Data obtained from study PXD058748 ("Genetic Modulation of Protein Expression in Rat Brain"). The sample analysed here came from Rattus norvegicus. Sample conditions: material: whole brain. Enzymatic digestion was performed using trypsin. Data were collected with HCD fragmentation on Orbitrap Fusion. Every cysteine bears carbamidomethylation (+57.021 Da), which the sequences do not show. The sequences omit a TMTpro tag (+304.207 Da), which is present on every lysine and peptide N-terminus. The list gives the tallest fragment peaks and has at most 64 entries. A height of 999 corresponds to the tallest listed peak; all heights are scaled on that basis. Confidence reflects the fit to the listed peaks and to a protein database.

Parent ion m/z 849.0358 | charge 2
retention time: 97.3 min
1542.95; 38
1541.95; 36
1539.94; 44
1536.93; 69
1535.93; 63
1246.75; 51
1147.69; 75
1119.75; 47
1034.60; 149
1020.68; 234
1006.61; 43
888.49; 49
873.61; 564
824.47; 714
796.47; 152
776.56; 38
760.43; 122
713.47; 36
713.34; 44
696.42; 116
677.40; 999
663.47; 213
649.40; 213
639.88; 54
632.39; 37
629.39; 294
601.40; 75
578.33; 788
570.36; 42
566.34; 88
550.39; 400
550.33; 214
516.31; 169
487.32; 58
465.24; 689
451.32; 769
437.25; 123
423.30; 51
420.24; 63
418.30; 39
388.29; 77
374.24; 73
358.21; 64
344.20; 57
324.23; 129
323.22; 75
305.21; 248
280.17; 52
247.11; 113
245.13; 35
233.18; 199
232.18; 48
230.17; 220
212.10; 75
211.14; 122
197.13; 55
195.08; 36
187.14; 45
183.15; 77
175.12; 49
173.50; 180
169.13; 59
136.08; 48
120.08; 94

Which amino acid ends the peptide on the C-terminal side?
Lysine [K].

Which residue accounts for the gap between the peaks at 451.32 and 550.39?
Delta = 99.07; match: valine (V) (residue mass 99.07).

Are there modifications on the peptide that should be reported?
Modifications to report: none.

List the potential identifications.
CLVFPLIVK (confidence 0.99)

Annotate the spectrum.
120.08 is Imm-F, 183.15 is internal-PL-CO, 211.14 is internal-PL, 245.13 is internal-FP, 305.21 is cleaved tag, 324.23 is internal-PLI, 344.20 is internal-VFP, 358.21 is internal-FPL, 423.30 is internal-PLIV, 437.25 is a1, 451.32 is y1, 465.24 is b1, 550.33 is a2, 550.39 is y2, 578.33 is b2, 649.40 is a3, 663.47 is y3, 677.40 is b3, 776.56 is y4, 796.47 is a4, 824.47 is b4, 873.61 is y5, 1006.61 is a6, 1020.68 is y6, 1034.60 is b6, 1119.75 is y7, 1147.69 is b7, 1246.75 is b8

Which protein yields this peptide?
OXA1L, mitochondrial inner membrane protein (Oxa1l, D3ZRH1), residues 214 to 222.